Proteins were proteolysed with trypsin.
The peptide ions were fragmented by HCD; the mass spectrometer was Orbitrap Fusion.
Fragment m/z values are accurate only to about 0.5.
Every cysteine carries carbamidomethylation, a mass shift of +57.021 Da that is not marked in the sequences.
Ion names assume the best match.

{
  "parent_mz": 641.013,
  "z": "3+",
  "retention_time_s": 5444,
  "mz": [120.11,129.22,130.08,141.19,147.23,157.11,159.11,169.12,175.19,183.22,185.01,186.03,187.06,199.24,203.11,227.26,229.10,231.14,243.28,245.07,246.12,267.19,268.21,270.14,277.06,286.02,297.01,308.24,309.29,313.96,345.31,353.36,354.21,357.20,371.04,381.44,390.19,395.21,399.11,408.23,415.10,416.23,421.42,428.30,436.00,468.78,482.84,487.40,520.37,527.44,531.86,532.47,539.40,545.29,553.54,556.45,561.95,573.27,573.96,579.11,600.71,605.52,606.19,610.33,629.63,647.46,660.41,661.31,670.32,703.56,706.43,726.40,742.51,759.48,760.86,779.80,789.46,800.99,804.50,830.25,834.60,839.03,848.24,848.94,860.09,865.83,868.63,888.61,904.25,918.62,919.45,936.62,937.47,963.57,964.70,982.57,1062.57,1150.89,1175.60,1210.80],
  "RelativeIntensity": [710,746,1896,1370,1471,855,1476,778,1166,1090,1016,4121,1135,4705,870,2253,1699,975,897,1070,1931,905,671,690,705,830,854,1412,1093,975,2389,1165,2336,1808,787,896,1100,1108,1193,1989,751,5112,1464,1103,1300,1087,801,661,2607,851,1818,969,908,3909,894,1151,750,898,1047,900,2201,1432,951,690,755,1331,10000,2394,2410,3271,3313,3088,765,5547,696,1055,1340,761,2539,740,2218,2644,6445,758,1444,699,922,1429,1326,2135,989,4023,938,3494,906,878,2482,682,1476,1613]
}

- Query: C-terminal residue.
  K = lysine.

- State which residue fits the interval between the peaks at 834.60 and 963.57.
  The spacing of 128.97 matches glutamate (E), whose residue mass is 129.04.

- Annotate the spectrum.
  147.23 y1 +K
357.20 y3 +PI
428.30 y4 +A
556.45 y5 +K
703.56 y6 +F
834.60 y7 +M
963.57 y8 +E
1062.57 y9 +V
531.86 y9^2
605.52 y10^2 +F
726.40 y12^2 +LE
804.50 y14^2 +GV
868.63 y15^2 +Q
186.03 b2 +AN
371.04 b4 +QG
129.22 y1-H2O
130.08 y1-NH3
539.40 y5-NH3
169.12 b2-NH3
354.21 b4-NH3
421.42 b8-H2O^2
120.11 immonium F
964.70 y8 M+1

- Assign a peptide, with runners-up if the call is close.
  ANQGVLEFVEMFKAPIK, probability 99%

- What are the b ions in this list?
  b2 and b4.

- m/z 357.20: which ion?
  The signal at m/z 357.20 is annotated y3: the last 3 residues (PIK), charge 1+.

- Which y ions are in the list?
  y1, y3, y4, y5, y6, y7, y8, y9, y10, y12, y14 and y15.

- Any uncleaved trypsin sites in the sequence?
  1 missed: after K13.